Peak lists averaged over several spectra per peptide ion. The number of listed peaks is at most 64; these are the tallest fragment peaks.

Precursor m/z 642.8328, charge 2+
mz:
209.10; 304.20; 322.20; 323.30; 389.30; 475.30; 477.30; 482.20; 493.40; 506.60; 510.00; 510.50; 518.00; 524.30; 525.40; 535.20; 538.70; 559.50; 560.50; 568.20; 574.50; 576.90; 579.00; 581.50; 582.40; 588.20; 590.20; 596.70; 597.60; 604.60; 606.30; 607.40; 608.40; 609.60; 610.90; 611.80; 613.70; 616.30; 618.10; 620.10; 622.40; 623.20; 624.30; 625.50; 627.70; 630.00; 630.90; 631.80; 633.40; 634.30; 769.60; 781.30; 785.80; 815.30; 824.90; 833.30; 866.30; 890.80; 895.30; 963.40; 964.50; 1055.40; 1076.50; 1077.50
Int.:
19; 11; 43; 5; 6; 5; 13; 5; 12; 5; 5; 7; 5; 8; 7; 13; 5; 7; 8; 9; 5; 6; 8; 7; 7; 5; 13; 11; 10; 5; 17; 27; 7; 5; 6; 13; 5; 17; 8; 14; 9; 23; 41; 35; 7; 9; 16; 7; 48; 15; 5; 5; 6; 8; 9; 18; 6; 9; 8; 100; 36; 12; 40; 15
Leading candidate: AHLPTIFDENK
P(correct): 0.99
Other candidates: none in contention
Chemical formula: C58H89N15O18
Matched intensity: 41%
Bonds covered: 4 of 10
Protein match: E3 ubiquitin-protein ligase listerin (rkr1, O74349)
Residues: 726-736
Species: Schizosaccharomyces pombe
Ion assignments: 209.10: b(2), 304.20: b(3)-H2O, 322.20: b(3), 482.20: y(8)²⁺, 538.70: y(9)²⁺, 607.40: y(10)²⁺, 633.40: b(6), 634.30: b(6) M+1, 963.40: y(8), 964.50: y(8) M+1, 1076.50: y(9), 1077.50: y(9) M+1

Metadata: This sample is of Schizosaccharomyces pombe origin. Fragmentation used: CID. Fragment m/z values are accurate only to about 0.5.